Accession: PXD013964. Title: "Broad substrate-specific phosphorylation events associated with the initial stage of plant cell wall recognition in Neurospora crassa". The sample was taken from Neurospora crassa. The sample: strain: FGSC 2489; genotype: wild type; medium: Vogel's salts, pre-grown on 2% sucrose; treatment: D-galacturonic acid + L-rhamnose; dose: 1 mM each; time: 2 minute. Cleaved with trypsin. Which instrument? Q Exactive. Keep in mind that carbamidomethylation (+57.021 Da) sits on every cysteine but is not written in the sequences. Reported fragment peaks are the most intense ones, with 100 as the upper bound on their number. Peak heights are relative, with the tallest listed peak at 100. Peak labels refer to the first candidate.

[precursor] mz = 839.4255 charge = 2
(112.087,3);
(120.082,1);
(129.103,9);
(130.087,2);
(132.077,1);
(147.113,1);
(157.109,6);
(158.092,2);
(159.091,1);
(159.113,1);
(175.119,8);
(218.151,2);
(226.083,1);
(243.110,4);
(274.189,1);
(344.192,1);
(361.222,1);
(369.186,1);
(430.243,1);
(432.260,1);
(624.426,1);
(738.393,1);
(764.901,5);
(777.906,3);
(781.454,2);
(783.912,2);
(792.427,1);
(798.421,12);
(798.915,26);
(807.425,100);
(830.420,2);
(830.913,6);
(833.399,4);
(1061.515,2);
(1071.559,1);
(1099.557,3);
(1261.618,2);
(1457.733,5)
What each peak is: 175.119 = y1 +R | 274.189 = y2 +V | 361.222 = y3 +S | 432.260 = y4 +A | 781.454 = b7 | 1099.557 = b10 +SCA | 157.109 = y1-H2O | 158.092 = y1-NH3 | 344.192 = y3-NH3 | 833.399 = y8-CH4SO | 1061.515 = y10-CH4SO | 1261.618 = y12-CH4SO | 1071.559 = a10 | 807.425 = p-CH4SO++ | 830.420 = p-H2O++ | 830.913 = p-NH3++ | 112.087 = immonium R-NH3
Interpretation: RPVSIVESCAM[+15.9949]ASVR
Match probability: 90%
Modifications: oxidation on M11; Theoretical neutral mass: 1676.8338 Da; Bonds covered: 6 of 14; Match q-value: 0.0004; Precursor neutral mass: 1676.836 Da